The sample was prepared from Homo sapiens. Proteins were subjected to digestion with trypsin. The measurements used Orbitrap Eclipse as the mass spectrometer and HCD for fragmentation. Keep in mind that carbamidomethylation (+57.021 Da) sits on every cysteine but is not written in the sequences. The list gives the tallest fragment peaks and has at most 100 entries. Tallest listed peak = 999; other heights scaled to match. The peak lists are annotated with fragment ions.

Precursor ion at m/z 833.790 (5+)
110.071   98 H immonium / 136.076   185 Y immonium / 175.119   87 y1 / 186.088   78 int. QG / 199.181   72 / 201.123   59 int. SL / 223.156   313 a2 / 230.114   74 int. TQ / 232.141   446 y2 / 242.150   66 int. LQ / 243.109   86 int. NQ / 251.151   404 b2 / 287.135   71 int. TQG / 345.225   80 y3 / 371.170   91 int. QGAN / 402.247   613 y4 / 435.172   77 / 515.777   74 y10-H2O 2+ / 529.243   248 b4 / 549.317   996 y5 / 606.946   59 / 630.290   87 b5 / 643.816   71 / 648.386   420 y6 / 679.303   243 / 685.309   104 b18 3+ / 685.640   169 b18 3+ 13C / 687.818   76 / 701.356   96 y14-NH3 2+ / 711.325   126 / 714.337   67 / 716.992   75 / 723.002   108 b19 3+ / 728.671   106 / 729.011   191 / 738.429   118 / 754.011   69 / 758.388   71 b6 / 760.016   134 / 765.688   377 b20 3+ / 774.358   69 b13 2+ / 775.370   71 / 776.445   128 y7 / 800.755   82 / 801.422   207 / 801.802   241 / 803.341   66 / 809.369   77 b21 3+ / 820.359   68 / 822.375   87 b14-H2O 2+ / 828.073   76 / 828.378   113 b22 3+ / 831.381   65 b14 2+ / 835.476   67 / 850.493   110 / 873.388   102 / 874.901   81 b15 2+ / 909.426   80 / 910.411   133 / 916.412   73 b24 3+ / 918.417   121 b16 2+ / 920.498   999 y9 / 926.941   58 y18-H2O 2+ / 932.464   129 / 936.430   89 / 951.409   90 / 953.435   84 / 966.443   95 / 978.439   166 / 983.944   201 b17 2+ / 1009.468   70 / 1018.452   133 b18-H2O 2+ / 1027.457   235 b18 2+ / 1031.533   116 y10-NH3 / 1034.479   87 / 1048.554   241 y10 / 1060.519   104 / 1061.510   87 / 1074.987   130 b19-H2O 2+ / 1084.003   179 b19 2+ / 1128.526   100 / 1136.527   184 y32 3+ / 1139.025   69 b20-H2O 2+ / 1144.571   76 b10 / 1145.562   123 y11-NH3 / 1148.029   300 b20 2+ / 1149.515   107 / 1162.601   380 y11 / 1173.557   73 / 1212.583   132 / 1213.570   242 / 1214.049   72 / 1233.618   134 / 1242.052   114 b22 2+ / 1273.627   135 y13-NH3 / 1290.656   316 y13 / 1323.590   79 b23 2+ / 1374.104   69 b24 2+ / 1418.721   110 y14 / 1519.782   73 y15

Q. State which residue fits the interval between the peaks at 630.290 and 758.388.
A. The spacing comes out at 128.098. That corresponds to lysine (K), residue mass 128.095.

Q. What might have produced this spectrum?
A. HIYDTKLGTDKCDNSSMSLQMGYTQGANQSGQVFGLGR
Confidence in the match: 99%

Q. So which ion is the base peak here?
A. m/z 920.498 represents y9, namely the last 9 residues (SGQVFGLGR), charge 1+.

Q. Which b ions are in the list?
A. b2, b4, b5, b6, b10, b13, b14, b15, b16, b17, b18, b19, b20, b21, b22, b23 and b24.